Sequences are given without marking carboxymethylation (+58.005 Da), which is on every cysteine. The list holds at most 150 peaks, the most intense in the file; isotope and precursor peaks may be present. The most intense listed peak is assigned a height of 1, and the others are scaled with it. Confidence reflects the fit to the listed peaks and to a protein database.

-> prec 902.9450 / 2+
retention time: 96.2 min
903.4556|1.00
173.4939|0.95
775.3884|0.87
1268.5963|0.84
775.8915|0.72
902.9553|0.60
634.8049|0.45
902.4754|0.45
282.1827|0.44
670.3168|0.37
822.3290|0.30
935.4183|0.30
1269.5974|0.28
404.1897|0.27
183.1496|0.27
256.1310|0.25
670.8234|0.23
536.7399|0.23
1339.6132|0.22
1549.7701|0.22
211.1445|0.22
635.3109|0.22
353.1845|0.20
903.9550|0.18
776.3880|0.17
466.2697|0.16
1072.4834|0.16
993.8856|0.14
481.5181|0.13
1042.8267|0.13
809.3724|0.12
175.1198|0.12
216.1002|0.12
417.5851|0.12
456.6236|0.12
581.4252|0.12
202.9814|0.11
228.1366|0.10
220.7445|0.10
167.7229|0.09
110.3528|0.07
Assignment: [Formyl]-QVPIAPVHLSSEDGGDR - strong
Modifications: formylation on the N-terminus
Chemical formula: C76H121N23O28
Precursor mass error: +0.2 ppm
Matched intensity: 74%
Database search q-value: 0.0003
Species: Homo sapiens
Measured neutral mass: 1803.875 Da
Residues the ladder does not order: Q1-V2, P6-V7, S10-D13, G14-D16
Peak assignments:
  175.1198 y1
  183.1496 PI-28 internal
  211.1445 PI internal
  228.1366 a2
  256.1310 b2
  282.1827 PIA internal
  353.1845 b3
  404.1897 y4
  466.2697 b4
  536.7399 y10(2+)
  634.8049 y12(2+)
  635.3109 y12(2+) M+1
  670.3168 y13(2+)
  670.8234 y13(2+) M+1
  775.3884 y15(2+)
  775.8915 y15(2+) M+1
  776.3880 y15(2+) M+2
  822.3290 y8
  902.9553 prec(2+)
  903.4556 prec(2+) M+1
  903.9550 prec(2+) M+2
  935.4183 y9
  1268.5963 y12
  1269.5974 y12 M+1
  1549.7701 y15

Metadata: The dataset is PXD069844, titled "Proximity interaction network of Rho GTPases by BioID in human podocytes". This sample is of Homo sapiens origin. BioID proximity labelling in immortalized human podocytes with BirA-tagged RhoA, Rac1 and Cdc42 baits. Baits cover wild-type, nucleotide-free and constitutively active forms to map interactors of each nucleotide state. Experimental condition: material: immortalized podocytes, streptavidin pulldown; treatment: BioID bait Rac1; genotype: wild type. Proteolysis: trypsin. The mass spectrometer used for acquisition was Orbitrap Fusion.